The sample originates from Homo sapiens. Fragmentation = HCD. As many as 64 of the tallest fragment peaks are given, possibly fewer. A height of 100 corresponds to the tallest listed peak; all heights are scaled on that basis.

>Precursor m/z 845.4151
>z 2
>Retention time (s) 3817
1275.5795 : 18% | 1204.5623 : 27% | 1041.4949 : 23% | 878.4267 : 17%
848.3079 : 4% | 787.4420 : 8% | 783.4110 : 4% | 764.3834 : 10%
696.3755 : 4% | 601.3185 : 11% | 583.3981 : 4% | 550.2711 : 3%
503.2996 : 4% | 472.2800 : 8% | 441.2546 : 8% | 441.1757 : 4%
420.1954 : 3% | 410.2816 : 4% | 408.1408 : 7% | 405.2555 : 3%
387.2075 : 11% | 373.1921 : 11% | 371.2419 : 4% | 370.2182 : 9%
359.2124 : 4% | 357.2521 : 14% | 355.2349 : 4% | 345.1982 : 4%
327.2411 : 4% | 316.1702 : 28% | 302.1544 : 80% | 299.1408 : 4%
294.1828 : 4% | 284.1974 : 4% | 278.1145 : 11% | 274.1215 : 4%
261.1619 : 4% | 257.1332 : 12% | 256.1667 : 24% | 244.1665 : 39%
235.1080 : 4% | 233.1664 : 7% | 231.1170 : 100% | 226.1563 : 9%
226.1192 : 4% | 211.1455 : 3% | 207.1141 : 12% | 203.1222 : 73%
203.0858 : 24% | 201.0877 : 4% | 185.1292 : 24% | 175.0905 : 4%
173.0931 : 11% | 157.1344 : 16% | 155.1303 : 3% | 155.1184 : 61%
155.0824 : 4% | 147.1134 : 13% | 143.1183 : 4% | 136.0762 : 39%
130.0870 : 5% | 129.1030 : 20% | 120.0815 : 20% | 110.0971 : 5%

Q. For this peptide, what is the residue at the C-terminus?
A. It is lysine (K).

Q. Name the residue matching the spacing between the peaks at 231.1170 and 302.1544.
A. The gap amounts to 71.0374; the matching residue is alanine (A) at residue mass 71.0371.

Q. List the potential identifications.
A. VMALAYYNYEDLPK, probability 99%

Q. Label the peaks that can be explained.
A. 231.12 b2 | 302.15 b3 | 203.12 a2 | 244.17 y2 | 136.08 immonium Y | 316.17 int. MAL | 1204.56 y9 | 256.17 int. ALA | 185.13 int. AL | 203.09 int. MA | 1041.49 y8 | 129.10 y1-H2O | 1275.58 y10 | 878.43 y7 | 157.13 int. AL-CO | 357.25 y3 | 147.11 y1 | 207.11 int. AY-CO | 278.11 int. YN | 387.21 int. MALA | 601.32 y5 | 764.38 y6 | 226.16 y2-H2O | 472.28 y4 | 408.14 int. YED | 130.09 y1-NH3 | 175.09 int. MA-CO | 235.11 int. AY | 441.18 int. YYN | 211.15 int. LP